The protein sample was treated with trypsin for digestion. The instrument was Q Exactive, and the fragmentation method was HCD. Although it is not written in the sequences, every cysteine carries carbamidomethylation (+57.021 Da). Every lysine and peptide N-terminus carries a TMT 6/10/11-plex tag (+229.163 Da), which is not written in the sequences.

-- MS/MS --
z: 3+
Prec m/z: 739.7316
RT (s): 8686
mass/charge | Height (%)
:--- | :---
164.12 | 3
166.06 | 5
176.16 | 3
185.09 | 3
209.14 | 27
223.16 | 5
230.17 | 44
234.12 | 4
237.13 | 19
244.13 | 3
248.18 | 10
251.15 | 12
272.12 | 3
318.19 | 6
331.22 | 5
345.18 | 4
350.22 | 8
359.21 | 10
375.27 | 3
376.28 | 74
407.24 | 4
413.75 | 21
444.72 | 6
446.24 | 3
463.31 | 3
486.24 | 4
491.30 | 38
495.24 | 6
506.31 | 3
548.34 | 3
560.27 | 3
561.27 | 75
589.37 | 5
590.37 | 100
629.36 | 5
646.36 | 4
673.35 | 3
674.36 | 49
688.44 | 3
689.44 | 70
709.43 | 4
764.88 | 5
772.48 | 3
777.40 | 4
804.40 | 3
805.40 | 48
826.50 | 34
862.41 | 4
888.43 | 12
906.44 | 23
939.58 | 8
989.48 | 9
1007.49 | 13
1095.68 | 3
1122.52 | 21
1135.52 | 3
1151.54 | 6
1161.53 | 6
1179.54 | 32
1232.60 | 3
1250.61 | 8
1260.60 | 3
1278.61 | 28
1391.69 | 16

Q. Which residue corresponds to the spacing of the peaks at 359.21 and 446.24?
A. The spacing comes out at 87.03. That corresponds to serine (S), residue mass 87.03.

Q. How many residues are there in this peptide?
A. Its length is 16 residues.

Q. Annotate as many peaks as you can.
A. y1 at 376.28; y2 at 491.30; y3 at 590.37; y4 at 689.44; y5 at 826.50; y5^2 at 413.75; y6 at 939.58; y8 at 1095.68; y8^2 at 548.34; b1 at 359.21; b2 at 446.24; b3 at 561.27; b4 at 674.36; b5 at 805.40; b6 at 906.44; b7 at 1007.49; b8 at 1122.52; b9 at 1179.54; b10 at 1278.61; b11 at 1391.69; b12^2 at 764.88; b6-H2O at 888.43; b7-H2O at 989.48; b9-H2O at 1161.53; b10-H2O at 1260.60; a1 at 331.22; a4 at 646.36; a5 at 777.40; a9 at 1151.54; a10 at 1250.61; internal-HV-CO at 209.14; internal-IH-CO at 223.16; internal-HV at 237.13; internal-IH at 251.15; internal-N[Deamidated]GV at 272.12; internal-VIH at 350.22; internal-GVIH at 407.24; tag ion at 230.17

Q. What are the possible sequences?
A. ESDIMTTN[Deamidated]GVIHVVDK
Confidence: 0.99

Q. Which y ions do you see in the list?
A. y1, y2, y3, y4, y5, y6 and y8.